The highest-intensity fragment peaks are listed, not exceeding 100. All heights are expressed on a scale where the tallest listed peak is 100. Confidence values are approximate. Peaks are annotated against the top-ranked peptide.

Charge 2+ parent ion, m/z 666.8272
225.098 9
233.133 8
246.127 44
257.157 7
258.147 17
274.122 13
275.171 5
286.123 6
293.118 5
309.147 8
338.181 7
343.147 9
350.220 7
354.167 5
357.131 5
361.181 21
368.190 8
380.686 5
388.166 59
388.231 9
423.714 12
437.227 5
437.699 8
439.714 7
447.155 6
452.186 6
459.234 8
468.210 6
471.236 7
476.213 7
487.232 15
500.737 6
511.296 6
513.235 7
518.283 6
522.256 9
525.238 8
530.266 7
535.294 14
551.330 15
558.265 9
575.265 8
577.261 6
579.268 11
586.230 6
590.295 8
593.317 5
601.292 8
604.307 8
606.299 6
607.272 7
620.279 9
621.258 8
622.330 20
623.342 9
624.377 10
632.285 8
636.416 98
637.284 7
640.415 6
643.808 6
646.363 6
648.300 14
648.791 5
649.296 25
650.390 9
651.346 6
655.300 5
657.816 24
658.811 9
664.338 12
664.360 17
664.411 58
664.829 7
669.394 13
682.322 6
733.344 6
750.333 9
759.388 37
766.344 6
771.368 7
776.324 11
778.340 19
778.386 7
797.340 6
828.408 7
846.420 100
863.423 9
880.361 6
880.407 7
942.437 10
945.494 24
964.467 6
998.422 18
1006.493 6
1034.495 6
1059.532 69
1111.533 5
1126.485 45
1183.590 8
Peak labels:
388.231	y3 +VNR
535.294	y4 +F
622.330	y5 +S
759.388	y6 +H
846.420	y7 +S
423.714	y7^2
945.494	y8 +V
1059.532	y9 +N
530.266	y9^2
274.122	b2 +C(cam)I
388.166	b3 +N
487.232	b4 +V
828.408	y7-18
246.127	a2
459.234	a4
657.816	precursor-18^2
471.236	internal HSFV
Putative peptide: C(cam)INVSHSFVNR
Assignment confidence: secure
Mods: carbamidomethylation on C1
Calculated monoisotopic mass: 1331.6405 Da
Explained intensity: 35%
Bond coverage: 7 of 10
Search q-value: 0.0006
Neutral mass: 1331.640 Da
Specificity: one end was not made by the enzyme

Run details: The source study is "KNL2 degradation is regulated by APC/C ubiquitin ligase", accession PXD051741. The sample material stems from Arabidopsis thaliana. Sample details: extract: IgG bead affinity purification, in-gel tryptic digest. Protease: trypsin. MS used: maXis.